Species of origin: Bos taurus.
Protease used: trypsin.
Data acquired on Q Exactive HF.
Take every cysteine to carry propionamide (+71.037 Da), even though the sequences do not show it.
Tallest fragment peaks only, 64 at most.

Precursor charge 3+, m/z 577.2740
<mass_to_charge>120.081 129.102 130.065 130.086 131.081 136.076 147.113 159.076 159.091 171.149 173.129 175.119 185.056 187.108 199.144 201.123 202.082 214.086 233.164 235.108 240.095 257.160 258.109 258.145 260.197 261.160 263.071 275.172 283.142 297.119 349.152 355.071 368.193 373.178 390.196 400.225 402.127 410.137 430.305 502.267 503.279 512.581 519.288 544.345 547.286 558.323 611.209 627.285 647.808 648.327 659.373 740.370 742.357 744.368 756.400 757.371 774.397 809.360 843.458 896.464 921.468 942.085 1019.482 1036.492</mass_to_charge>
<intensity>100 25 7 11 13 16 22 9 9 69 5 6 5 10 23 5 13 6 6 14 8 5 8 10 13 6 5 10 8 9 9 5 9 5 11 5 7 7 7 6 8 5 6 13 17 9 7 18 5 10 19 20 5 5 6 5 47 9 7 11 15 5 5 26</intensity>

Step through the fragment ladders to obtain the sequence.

At charge 3+, a precursor m/z of 577.2740 gives a neutral mass of 1728.800 Da.

Here is the y series, read from the C-terminus and starting from water plus a proton (19.018):
y1 147.113: +128.095 = K
y2 260.197: +113.084 = L/I
y4 430.305: +170.108 = a mass that would fit A + V, or G + L/I
y5 544.345: +114.040 = N
y6 659.373: +115.028 = D
y7 774.397: +115.024 = D
y8 921.468: +147.071 = F
y9 1036.492: +115.024 = D
Taking the last y ion from MH+ leaves 693.32 = a stretch of undetermined residues

Starting from a proton (1.007), the b series reads from the N-terminus:
b2 199.144: +198.137 = perhaps V + V
b4 400.225: +201.081 = a mass that would fit N + S
b5 547.286: +147.061 = F
b7 809.360: +262.074 = a mass that would fit D + M(+15.99), or M + M

Joining the ladders at b 547.286 and y 1036.492: 147.04 = M(+15.99)

Result: [gap 198.137][gap 201.081]FM[Oxidation]DFDDN[gap 170.108]LK, incomplete where a mass is shown. Read L as L or I.

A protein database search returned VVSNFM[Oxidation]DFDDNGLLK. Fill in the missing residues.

198.137 Da is VV, whose residues add up to 198.137.
201.081 Da is SN, whose residues add up to 201.075.
170.108 Da is GL, whose residues add up to 170.106.
The peptide's calculated mass is 1728.803 Da.

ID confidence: 99%
Annotated peaks:
mz,ion
120.08,immonium F
129.10,y1-H2O
130.09,y1-NH3
147.11,y1
171.15,a2
187.11,internal VS
199.14,b2
202.08,internal SN
260.20,y2
263.07,internal M[Oxidation]D
349.15,internal SNF
400.23,b4
402.13,internal DDNG
410.14,internal FM[Oxidation]D
430.31,y4
544.35,y5
547.29,b5
659.37,y6
756.40,y7-H2O
757.37,y7-NH3
774.40,y7
809.36,b7
921.47,y8
1019.48,y9-NH3
1036.49,y9